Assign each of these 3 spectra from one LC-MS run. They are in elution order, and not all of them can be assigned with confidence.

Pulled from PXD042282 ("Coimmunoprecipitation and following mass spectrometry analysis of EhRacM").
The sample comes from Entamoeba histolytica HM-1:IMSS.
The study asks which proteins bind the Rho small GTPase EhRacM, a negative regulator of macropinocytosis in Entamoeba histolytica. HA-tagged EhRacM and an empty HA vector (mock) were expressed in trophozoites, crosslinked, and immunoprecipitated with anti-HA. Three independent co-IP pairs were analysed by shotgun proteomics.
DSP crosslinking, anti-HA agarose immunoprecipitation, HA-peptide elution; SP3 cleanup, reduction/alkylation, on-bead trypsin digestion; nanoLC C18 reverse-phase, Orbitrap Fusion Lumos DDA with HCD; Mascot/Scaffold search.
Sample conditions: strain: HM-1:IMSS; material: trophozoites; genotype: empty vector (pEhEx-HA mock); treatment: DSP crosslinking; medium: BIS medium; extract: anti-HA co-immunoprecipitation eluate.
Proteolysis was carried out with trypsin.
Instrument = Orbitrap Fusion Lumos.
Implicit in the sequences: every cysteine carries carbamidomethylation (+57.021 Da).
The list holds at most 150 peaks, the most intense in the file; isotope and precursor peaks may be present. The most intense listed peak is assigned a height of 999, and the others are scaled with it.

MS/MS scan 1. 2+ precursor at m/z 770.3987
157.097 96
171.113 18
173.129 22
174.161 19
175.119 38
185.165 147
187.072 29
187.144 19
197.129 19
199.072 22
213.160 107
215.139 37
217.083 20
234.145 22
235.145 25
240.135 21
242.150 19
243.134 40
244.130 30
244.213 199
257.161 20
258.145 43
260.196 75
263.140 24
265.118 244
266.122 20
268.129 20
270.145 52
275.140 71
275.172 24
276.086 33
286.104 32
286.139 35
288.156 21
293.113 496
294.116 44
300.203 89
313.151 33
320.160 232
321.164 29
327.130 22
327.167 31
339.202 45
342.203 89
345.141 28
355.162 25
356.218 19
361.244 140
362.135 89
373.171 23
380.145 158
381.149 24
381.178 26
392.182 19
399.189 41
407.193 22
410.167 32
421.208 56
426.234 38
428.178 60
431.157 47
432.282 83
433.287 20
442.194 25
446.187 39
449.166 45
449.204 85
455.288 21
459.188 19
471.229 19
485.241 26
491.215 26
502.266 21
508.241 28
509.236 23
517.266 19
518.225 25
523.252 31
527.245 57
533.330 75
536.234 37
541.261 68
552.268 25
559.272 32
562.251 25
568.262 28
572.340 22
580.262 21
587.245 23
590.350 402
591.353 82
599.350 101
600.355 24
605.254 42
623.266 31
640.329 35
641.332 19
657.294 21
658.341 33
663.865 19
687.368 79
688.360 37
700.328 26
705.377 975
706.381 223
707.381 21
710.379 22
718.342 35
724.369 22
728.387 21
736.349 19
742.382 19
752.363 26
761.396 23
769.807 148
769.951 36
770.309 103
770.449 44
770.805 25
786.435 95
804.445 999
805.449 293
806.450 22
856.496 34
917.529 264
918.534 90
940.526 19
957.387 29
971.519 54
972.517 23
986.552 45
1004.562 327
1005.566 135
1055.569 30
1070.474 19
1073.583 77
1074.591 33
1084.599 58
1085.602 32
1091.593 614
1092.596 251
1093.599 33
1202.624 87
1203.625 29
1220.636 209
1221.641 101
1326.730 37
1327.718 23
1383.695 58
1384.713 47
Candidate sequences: unknown

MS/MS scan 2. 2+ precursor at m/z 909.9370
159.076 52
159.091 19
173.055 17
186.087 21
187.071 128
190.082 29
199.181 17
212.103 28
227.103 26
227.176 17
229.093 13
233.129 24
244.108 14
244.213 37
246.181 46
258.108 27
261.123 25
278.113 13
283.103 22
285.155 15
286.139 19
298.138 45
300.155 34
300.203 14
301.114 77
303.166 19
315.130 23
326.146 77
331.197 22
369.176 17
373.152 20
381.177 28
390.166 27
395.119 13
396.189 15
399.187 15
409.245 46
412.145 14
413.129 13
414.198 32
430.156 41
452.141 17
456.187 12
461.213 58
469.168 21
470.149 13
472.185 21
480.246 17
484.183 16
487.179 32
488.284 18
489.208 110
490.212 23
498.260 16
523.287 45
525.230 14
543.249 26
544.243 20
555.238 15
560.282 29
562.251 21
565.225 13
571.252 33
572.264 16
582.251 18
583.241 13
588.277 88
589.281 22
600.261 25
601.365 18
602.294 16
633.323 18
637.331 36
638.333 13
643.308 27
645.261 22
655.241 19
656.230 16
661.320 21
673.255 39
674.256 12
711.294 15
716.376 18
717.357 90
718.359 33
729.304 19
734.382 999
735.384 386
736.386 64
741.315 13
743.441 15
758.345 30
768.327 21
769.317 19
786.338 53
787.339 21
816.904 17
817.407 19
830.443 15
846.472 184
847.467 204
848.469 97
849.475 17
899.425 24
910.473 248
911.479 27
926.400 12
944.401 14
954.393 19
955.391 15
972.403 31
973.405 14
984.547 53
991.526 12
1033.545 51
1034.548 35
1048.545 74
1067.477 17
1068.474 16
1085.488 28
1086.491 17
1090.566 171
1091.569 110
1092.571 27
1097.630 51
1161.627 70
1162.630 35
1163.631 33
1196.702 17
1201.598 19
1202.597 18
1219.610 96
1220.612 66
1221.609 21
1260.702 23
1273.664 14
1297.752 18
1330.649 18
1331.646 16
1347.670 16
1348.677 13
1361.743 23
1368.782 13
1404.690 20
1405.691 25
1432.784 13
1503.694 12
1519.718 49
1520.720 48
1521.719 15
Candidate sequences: no peptide assigned

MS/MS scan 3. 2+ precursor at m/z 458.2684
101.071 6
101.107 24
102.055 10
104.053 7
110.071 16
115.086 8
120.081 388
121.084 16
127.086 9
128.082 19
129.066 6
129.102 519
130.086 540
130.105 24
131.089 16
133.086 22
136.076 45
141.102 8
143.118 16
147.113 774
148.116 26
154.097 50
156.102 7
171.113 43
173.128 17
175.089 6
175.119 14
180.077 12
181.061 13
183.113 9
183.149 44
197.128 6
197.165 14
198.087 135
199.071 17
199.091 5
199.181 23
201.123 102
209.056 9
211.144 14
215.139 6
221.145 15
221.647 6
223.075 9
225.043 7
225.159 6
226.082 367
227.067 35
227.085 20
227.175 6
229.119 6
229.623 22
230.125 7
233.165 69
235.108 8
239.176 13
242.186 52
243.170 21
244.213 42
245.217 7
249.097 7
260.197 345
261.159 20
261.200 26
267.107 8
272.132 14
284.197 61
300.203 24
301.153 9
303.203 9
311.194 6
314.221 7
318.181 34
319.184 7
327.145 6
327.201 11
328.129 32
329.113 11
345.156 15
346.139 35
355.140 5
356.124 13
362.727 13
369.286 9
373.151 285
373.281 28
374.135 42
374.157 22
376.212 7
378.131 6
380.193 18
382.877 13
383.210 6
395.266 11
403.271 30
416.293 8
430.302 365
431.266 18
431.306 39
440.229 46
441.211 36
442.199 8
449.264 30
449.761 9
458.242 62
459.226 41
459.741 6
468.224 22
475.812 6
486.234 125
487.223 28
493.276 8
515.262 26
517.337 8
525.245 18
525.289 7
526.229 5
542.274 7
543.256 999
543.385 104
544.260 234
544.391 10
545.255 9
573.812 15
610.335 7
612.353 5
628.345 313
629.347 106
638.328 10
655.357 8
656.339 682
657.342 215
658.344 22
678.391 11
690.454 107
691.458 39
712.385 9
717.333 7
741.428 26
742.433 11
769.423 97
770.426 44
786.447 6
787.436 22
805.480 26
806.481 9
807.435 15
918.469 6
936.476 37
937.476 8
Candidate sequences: not identified